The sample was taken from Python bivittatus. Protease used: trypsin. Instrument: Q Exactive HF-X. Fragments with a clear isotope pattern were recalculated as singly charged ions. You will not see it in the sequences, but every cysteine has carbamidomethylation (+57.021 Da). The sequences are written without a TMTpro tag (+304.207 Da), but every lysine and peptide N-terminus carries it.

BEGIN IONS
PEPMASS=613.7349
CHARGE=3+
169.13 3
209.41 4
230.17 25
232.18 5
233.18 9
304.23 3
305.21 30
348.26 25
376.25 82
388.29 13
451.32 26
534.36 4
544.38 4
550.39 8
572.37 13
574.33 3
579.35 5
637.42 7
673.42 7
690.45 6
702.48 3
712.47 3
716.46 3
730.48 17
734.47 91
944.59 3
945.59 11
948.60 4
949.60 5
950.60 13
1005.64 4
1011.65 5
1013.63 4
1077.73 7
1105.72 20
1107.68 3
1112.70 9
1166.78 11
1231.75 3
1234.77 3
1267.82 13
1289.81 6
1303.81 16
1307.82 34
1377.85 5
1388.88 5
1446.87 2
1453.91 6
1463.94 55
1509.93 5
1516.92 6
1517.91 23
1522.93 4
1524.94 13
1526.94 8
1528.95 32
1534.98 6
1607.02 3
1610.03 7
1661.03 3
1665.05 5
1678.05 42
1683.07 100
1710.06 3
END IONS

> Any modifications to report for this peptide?
No reportable modification.

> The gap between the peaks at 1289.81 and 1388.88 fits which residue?
The distance between the peaks is 99.07, which fits the residue mass of valine (V), 99.07.

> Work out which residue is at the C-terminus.
That is lysine (K).

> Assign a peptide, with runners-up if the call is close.
  APVTKPSVK | 99%

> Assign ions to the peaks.
305.21 -> cleaved tag; 348.26 -> a1; 376.25 -> b1; 451.32 -> y1; 534.36 -> int. TK; 544.38 -> a3; 550.39 -> y2; 572.37 -> b3; 637.42 -> y3; 673.42 -> b4; 716.46 -> y4-H2O; 730.48 -> int. PVTK; 734.47 -> y4; 1077.73 -> a5; 1105.72 -> b5; 1166.78 -> y5; 1267.82 -> y6; 1289.81 -> b7; 1388.88 -> b8; 1463.94 -> y8

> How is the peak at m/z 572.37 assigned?
Assignment for m/z 572.37: b3, i.e. the first 3 residues (APV), charge 1+.

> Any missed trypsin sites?
Zero missed sites.

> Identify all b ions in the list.
b1, b3, b4, b5, b7 and b8.

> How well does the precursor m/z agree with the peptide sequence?
The m/z should be 613.7343 in theory, so the error is +1.0 ppm.